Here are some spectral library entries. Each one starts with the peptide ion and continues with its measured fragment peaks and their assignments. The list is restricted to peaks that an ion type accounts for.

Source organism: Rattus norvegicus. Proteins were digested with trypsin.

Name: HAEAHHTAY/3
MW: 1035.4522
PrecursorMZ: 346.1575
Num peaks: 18
102.0552 2 imm(E)
110.0713 100 imm(H)
136.0753 48 imm(Y)
181.1078 7 a2+
182.0806 18 y1+
209.1027 13 b2+
221.1027 5 internal HT-H2O
239.1133 3 internal HT
310.1501 3 a3+
320.1342 4 b3-H2O+
338.1446 6 b3+
342.1532 4 b6++
381.1875 2 a4+
383.6713 9 b7-H2O++
392.6761 3 b7++
409.1818 5 b4+
518.2453 9 a5+
546.2402 12 b5+
P(correct): 0.99

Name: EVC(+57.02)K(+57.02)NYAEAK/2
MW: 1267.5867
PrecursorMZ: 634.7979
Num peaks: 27
102.0552 21 a1+
129.1020 99 y1-H2O+
130.0860 54 y1-NH3+
133.0427 46 imm(C(cam))
136.0755 24 imm(Y)
147.1124 71 y1+
200.1389 17 y2-H2O+
201.0862 8 internal AE
201.1227 100 a2+
211.1071 8 b2-H2O+
218.1492 83 y2+
229.1174 9 b2+
278.1128 9 internal NY
329.1807 21 y3-H2O+
346.1527 13 internal C(+57.02)K(+57.02)
347.1910 10 y3+
371.1367 9 b3-H2O+
418.2285 13 y4+
460.1949 13 internal C(+57.02)K(+57.02)N
520.7443 11 y8++
581.2908 13 y5+
625.7924 8 prec-H2O++
670.2959 18 b5-H2O+
695.3342 18 y6+
833.3554 9 b6-H2O+
880.4526 12 y7+
1040.4778 13 y8+
P(correct): 0.90

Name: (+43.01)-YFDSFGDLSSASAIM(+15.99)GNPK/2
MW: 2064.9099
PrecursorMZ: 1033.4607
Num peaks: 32
120.0806 100 imm(F)
129.1019 17 y1-H2O+
136.0753 71 imm(Y)
179.0810 75 a1+
203.0653 11 internal DS
207.0758 92 b1+
207.1124 14 internal SF-CO
226.1546 15 y2-H2O+
235.1072 20 internal SF
244.1648 65 y2+
263.1021 22 internal FD
320.1236 18 internal FGD
332.1229 61 internal FDS-H2O
341.1811 12 y3-NH3+
350.1336 25 internal FDS
354.1434 25 b2+
407.1543 20 internal DSFG
415.2284 19 y4+
469.1712 18 b3+
498.2657 27 y5-CH4SO+
538.1917 28 b4-H2O+
562.2638 26 y5+
675.3454 10 y6+
682.3852 12 y7-CH4SO+
769.4161 19 y8-CH4SO+
833.4164 14 y8+
904.4498 11 y9+
927.4844 19 y10-CH4SO+
991.4841 16 y10+
1014.5167 25 y11-CH4SO+
1078.5157 27 y11+
1363.6470 12 y14+
P(correct): 0.85